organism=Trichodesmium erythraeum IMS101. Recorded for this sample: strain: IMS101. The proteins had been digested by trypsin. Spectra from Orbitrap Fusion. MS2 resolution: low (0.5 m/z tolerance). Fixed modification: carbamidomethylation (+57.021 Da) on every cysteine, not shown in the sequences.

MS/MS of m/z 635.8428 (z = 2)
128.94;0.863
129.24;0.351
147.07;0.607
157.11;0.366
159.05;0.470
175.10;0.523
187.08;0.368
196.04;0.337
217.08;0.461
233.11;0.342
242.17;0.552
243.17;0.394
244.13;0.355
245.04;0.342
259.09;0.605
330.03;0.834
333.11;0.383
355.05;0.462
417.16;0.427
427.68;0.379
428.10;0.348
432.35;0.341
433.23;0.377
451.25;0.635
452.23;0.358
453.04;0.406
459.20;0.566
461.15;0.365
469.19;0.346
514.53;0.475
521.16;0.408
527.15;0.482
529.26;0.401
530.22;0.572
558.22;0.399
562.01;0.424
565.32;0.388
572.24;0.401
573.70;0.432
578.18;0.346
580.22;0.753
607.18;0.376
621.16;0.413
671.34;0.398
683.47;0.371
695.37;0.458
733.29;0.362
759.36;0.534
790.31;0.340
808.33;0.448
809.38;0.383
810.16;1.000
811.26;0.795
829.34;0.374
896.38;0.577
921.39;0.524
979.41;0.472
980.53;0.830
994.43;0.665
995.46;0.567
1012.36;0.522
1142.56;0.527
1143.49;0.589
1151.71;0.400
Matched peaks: {"y1 +R": 175.10, "y3 +IY": 451.25, "y8": 979.41, "y9 +Y": 1142.56, "b5": 578.18, "y1-H2O": 157.11, "y3-H2O": 433.23}
Putative peptide: KYTANELIYR (90%)
Modified residues: none
Theoretical neutral mass: 1269.6717 Da
Mass error: -0.5 ppm
Share of listed intensity explained: 11%
Bonds covered: 5 of 9
Source protein: Metal-dependent carboxypeptidase (Tery_3995, Q10XK6)
Taxon: Trichodesmium erythraeum
Precursor neutral mass: 1269.671 Da
Residues the ladder does not order: T3-N5, E6-L7, I8-Y9